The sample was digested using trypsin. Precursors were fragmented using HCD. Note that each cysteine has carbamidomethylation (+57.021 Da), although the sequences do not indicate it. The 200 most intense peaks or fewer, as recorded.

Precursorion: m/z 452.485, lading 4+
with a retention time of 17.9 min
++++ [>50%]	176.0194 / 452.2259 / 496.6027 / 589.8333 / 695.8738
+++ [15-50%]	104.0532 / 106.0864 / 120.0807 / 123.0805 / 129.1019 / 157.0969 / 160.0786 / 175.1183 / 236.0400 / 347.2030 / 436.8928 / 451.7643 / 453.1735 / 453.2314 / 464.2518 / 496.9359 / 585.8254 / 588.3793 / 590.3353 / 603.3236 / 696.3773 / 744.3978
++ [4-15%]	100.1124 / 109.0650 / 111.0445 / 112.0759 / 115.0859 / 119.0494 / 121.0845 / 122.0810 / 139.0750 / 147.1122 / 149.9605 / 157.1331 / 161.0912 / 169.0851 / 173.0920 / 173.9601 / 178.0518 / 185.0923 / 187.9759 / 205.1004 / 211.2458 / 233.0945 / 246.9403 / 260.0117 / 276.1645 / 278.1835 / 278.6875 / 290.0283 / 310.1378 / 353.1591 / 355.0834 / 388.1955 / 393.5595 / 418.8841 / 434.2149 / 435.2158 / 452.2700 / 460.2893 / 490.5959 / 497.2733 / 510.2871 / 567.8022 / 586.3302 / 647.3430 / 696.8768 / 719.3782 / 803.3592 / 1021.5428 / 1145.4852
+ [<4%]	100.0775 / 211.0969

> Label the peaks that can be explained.
175.1183  y1
276.1645  y2
347.2030  y3
460.2893  y4
588.3793  y5
589.8333  y10++
393.5595  y10+++
647.3430  y11++
695.8738  y12++
464.2518  y12+++
744.3978  y13++
496.6027  y13+++
233.0945  b2
205.1004  a2
129.1019  VG-CO internal
157.0969  VG internal
173.0920  AT internal
185.0923  SP internal
310.1378  PPD internal
104.0532  M immonium
496.9359  y13+++ M+1
497.2733  y13+++ M+2
590.3353  y10++ M+1
696.3773  y12++ M+1
696.8768  y12++ M+2

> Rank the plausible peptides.
MTSPPDYRVGDKIATR
ID confidence: 99%